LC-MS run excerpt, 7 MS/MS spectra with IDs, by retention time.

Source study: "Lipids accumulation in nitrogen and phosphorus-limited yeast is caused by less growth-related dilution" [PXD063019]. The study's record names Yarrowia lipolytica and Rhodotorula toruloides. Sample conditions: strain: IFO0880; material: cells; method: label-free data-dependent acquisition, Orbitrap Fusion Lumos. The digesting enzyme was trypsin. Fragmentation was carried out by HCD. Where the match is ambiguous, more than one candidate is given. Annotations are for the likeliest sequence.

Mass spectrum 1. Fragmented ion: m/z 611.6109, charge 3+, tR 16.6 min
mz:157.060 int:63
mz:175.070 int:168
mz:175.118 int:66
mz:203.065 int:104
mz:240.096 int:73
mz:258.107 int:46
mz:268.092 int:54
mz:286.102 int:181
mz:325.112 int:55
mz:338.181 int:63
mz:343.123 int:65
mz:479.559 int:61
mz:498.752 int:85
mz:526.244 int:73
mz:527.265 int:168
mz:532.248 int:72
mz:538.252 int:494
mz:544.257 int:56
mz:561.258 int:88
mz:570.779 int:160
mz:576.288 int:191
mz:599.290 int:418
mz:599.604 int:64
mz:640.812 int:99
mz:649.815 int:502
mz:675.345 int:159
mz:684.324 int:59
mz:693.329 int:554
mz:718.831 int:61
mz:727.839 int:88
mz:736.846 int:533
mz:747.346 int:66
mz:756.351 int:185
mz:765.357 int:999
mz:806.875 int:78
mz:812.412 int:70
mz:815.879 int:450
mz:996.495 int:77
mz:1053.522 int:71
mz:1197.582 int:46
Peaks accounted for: y1 = 175.118; y2 = 338.181; y4 = 576.288; y6 = 812.412; y8 = 996.495; y8^2 = 498.752; y9 = 1053.522; y9^2 = 527.265; y10^2 = 570.779; y11 = 1197.582; y11^2 = 599.290; y12^2 = 649.815; y13^2 = 693.329; y14^2 = 736.846; y15^2 = 765.357; y16^2 = 815.879; y16^3 = 544.257; b2 = 203.065; y12-18^2 = 640.812; y13-18^2 = 684.324; y14-18^2 = 727.839; y15-18^2 = 756.351; y16-18^2 = 806.875; b3-18 = 286.102; b4-18 = 343.123; a2 = 175.070
Call: DSTGSSTGSGPSHVTHYR, probability 99%
Protein: non-specific serine/threonine protein kinase (FGENESH: predicted gene_1.596, A0A0K3C8B4)
Observed mass: 1831.811 Da

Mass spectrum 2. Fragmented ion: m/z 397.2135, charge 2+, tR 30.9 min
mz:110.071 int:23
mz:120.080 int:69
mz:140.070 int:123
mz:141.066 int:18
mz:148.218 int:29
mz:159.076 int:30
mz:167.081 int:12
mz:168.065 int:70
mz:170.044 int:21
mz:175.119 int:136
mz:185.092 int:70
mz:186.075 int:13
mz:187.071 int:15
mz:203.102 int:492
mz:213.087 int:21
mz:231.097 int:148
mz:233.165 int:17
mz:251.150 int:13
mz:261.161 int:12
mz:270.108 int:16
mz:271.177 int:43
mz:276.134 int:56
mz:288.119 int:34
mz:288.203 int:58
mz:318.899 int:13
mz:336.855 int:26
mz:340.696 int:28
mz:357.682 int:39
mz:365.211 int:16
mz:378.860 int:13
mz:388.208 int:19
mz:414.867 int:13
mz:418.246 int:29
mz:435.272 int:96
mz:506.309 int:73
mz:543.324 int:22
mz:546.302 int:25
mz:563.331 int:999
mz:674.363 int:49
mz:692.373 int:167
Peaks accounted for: y1 = 175.119; y2 = 288.203; y3 = 435.272; y4 = 506.309; y5 = 563.331; y6 = 692.373; b2 = 231.097; b3 = 288.119; y2-17 = 271.177; y3-17 = 418.246; y5-17 = 546.302; y6-18 = 674.363; b2-18 = 213.087; b3-18 = 270.108; a2 = 203.102; parent-18^2 = 388.208; EG-28 internal = 159.076; EG internal = 187.071; FI-28 internal = 233.165; FI internal = 261.161; GAF internal = 276.134; F immonium = 120.080
Call: TEGAFIR, probability 99%
Observed mass: 792.412 Da

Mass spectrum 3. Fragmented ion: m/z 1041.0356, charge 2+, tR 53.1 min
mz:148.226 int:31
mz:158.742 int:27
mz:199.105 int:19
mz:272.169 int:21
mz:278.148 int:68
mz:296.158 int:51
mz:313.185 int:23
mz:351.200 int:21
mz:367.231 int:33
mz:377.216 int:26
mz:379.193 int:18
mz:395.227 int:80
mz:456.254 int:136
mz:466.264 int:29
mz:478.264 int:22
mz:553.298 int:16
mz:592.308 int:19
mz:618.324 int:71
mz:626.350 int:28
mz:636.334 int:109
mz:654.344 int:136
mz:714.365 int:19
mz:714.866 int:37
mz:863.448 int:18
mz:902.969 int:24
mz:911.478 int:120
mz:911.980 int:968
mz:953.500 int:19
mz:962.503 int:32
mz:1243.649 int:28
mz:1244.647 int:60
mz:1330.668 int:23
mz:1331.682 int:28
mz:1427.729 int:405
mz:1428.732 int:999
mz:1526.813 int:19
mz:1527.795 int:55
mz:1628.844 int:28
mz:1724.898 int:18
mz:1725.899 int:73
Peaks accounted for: y2 = 272.169; y4 = 456.254; y11 = 1243.649; y12 = 1330.668; y13 = 1427.729; y13^2 = 714.365; y14 = 1526.813; y16 = 1724.898; y17^2 = 911.478; b7 = 654.344; y17-17^2 = 902.969; y18-17^2 = 953.500; b7-18 = 636.334; b13-18 = 1244.647; a7 = 626.350; TPP-18 internal = 278.148; TPP internal = 296.158; PPTV internal = 395.227; y12 M+1 = 1331.682
Call: ASTPPTVPSPAQQYTVPSPR, probability 90%
Observed mass: 2080.057 Da

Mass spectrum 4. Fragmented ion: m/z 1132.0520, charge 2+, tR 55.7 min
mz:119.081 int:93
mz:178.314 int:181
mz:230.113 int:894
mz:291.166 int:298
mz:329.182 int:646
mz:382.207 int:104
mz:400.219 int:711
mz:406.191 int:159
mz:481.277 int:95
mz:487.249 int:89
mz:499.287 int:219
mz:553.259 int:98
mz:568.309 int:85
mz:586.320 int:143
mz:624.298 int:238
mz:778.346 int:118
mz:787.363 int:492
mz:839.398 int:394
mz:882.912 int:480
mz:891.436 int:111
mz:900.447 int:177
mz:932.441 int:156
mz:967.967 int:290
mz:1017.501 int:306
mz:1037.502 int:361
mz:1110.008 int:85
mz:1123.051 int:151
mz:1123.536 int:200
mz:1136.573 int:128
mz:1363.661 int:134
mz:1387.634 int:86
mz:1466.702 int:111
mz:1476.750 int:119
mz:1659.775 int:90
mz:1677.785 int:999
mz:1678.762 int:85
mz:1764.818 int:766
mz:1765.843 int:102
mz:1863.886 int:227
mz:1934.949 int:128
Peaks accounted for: y3 = 291.166; y4 = 406.191; y5 = 553.259; y6 = 624.298; y7 = 787.363; y8 = 900.447; y9 = 1037.502; y10 = 1136.573; y13 = 1466.702; y15 = 1677.785; y15^2 = 839.398; y16 = 1764.818; y16^2 = 882.912; y17 = 1863.886; y17^2 = 932.441; y18^2 = 967.967; y19^2 = 1017.501; b2 = 230.113; b3 = 329.182; b4 = 400.219; b5 = 499.287; b6 = 586.320; b13 = 1363.661; b14 = 1476.750; y15-18 = 1659.775; b4-18 = 382.207; b5-18 = 481.277; b6-18 = 568.309; parent-18^2 = 1123.051; parent-17^2 = 1123.536
Call: TQVAVSPNSNEVHIYAFDGSK, probability 99%
Observed mass: 2262.089 Da

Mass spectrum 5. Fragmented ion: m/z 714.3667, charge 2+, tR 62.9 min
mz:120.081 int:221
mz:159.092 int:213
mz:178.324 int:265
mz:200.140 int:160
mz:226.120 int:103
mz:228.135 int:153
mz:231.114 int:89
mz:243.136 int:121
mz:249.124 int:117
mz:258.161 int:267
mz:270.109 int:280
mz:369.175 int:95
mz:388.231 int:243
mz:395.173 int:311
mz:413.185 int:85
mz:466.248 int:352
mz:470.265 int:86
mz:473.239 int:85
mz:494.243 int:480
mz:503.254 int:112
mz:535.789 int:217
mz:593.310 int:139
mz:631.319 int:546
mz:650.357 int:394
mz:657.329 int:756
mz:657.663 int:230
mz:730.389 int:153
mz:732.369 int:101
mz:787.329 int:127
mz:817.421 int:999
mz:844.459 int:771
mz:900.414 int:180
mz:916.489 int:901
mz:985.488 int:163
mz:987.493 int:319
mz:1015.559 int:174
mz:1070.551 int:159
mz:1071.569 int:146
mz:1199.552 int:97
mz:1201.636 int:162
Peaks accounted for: y4 = 388.231; y7 = 631.319; y8 = 730.389; y9 = 817.421; y10 = 916.489; y11 = 1015.559; y12 = 1201.636; b3 = 413.185; b3-18 = 395.173; b4-18 = 494.243; b5-18 = 593.310; VGA internal = 228.135; W immonium = 159.092
Call: EPWVVSVGADGVGR, probability 99%
Observed mass: 1426.719 Da

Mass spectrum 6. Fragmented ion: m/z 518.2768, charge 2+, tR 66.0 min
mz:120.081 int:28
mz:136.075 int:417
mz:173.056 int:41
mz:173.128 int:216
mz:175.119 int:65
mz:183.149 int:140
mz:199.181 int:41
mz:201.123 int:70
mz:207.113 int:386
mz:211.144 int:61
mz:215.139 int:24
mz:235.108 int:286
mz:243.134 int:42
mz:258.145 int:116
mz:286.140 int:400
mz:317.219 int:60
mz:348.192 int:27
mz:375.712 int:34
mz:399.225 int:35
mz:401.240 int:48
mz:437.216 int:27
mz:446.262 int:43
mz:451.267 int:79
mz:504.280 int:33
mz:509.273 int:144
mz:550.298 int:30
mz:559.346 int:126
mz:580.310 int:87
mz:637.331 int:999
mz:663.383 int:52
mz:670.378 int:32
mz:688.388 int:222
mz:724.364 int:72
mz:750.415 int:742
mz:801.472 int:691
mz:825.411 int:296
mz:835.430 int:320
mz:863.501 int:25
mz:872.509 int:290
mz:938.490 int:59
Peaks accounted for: y1 = 175.119; y3 = 437.216; y4 = 550.298; y5 = 663.383; y7 = 835.430; b2 = 201.123; b3 = 258.145; a2 = 173.128; parent-18^2 = 509.273; F immonium = 120.081
Call: TVGDLLFDR, probability 98%
Observed mass: 1034.539 Da
Probable co-eluting peptide: YALELEGLK (2+), giving b2 = 235.108; y3 = 317.219; b3 = 348.192; y4 = 446.262; y5 = 559.346; y6 = 688.388; y7 = 801.472; y8 = 872.509

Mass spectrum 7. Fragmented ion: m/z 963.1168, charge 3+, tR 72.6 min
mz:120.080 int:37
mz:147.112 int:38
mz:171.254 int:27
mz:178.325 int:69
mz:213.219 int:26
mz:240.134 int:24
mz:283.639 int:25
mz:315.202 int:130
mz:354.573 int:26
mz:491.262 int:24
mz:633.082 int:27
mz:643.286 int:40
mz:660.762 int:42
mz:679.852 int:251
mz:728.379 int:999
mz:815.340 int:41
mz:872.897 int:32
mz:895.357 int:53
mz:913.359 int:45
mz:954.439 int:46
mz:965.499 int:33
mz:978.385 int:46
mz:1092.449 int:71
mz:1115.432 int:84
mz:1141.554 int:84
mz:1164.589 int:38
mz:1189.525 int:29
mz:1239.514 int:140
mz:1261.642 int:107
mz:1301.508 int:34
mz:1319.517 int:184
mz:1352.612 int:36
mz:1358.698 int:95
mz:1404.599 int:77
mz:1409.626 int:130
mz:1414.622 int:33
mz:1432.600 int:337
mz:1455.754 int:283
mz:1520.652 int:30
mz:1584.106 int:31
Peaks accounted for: y1 = 147.112; y3 = 315.202; y9 = 965.499; y11 = 1164.589; y12 = 1261.642; y13 = 1358.698; y13^2 = 679.852; y14 = 1455.754; y14^2 = 728.379; b9 = 913.359; b11 = 1115.432; b13 = 1319.517; b14 = 1432.600; b9-18 = 895.357; b13-18 = 1301.508; a14 = 1404.599; PPPAQ internal = 491.262; F immonium = 120.080
Call: DQHSDSGSVSDFGLPPPAQFDSSTLPAK, probability 90%
Observed mass: 2886.329 Da